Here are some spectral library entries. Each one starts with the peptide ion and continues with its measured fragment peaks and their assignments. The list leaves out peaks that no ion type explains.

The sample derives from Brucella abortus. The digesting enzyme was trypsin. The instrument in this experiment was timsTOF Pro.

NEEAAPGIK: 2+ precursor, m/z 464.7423
[216.099,3%] "a2+"
[226.081,4%] "b2-H2O+"
[244.093,5%] "b2+"
[260.197,3%] "y2+"
[268.167,5%] "int. PGI"
[297.156,2%] "int. AAPG"
[317.219,7%] "y3+"
[339.201,3%] "int. APGI"
[356.109,3%] "b3-NH3+"
[373.136,4%] "b3+"
[396.263,3%] "y4-H2O+"
[414.272,100%] "y4+"
[444.175,3%] "b4+"
[485.309,33%] "y5+"
[556.347,60%] "y6+"
[667.379,18%] "y7-H2O+"
[685.389,67%] "y7+"
[796.422,4%] "y8-H2O+"
[814.430,8%] "y8+"
Estimated confidence: 99%

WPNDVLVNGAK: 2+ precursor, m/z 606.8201
[275.170,4%] "y3+"
[381.158,4%] "b3-NH3+"
[389.213,26%] "y4+"
[488.283,11%] "y5+"
[496.181,14%] "b4-NH3+"
[513.207,8%] "b4+"
[539.283,5%] "int. PNDVL"
[601.368,49%] "y6+"
[700.430,18%] "y7+"
[815.465,17%] "y8+"
[929.510,5%] "y9+"
[1009.537,6%] "y10-NH3+"
[1026.561,46%] "y10+"
[1212.644,100%] "precursor+"
Estimated confidence: 99%

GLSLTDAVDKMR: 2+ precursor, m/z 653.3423
[240.133,14%] "b3-H2O+"
[258.145,23%] "b3+"
[306.158,9%] "y2+"
[371.231,5%] "b4+"
[434.252,42%] "y3+"
[444.282,7%] "a5+"
[472.273,4%] "b5+"
[515.776,5%] "y9-H2O++"
[549.283,88%] "y4+"
[568.292,62%] "y10++"
[640.328,4%] "b7-H2O+"
[644.341,6%] "precursor-H2O++"
[648.351,27%] "y5+"
[719.385,41%] "y6+"
[834.413,100%] "y7+"
[935.462,85%] "y8+"
[1031.534,5%] "y9-NH3+"
[1048.566,4%] "y9+"
[1135.573,21%] "y10+"
Estimated confidence: 99%